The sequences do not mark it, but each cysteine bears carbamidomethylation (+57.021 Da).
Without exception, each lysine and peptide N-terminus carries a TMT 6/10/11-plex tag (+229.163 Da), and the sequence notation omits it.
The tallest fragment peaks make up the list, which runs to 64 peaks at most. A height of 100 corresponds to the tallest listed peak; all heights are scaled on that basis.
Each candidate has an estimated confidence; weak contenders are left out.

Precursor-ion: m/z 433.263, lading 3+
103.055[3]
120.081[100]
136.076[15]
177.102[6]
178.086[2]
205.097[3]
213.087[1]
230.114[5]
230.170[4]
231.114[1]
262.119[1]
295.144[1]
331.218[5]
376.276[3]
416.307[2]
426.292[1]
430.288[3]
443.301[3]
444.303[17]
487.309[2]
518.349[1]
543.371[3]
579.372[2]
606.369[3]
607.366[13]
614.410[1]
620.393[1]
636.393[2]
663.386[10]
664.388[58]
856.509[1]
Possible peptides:
1. VTIAQGGVLPN - likely
Annotation: 230.114 (y2), 430.288 (b2), 543.371 (b3), 614.410 (b4), 856.509 (b7), 213.087 (y2-NH3), 230.170 (intact tag)

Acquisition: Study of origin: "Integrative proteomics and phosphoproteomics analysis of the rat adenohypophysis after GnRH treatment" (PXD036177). Sample species: Rattus norvegicus. Recorded for this sample: material: adenohypophysis; multiplexed conditions: negative control and GnRH (gonadorelin) treated. Protein digestion was performed with trypsin. Precursors were fragmented using HCD; instrument: Q Exactive HF.